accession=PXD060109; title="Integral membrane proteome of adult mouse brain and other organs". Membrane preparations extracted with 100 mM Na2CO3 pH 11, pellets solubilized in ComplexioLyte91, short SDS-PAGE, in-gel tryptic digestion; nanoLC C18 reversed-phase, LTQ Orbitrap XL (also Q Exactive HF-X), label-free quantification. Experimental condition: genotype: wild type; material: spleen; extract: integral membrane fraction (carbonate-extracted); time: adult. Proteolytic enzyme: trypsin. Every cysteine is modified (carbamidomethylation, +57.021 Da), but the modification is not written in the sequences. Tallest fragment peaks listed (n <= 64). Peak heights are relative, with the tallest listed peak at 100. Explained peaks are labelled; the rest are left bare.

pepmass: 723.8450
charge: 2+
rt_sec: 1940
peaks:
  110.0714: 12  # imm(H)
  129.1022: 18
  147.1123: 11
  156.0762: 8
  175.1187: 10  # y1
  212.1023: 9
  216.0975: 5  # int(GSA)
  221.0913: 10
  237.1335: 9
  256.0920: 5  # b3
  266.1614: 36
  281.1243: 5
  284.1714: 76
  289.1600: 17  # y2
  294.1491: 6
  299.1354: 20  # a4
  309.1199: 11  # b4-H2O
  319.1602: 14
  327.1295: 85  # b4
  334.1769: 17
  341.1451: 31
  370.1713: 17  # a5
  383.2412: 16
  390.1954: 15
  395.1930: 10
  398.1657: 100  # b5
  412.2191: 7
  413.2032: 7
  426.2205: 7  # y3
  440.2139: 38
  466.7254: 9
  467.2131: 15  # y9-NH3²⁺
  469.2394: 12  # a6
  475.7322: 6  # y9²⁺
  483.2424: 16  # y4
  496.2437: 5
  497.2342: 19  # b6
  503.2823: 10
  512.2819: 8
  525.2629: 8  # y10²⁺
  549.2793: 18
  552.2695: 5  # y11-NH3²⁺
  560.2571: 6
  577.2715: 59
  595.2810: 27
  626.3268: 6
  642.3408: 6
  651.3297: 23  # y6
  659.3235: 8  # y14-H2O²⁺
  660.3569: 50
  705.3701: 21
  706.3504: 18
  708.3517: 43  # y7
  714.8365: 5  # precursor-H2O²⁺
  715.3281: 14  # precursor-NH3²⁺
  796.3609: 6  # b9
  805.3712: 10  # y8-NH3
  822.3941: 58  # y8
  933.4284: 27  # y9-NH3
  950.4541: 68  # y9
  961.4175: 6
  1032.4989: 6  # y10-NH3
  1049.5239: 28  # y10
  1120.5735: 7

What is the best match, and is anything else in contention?
(pyro)-QGSAAVQNGPAGHNR
Assignment confidence: 99%
Other candidates: none found

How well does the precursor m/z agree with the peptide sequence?
Since the calculated m/z is 723.8453, the error works out to -0.4 ppm.

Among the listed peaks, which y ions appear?
y1, y2, y3, y4, y6, y7, y8, y9 and y10.

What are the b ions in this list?
b3, b4, b5, b6 and b9.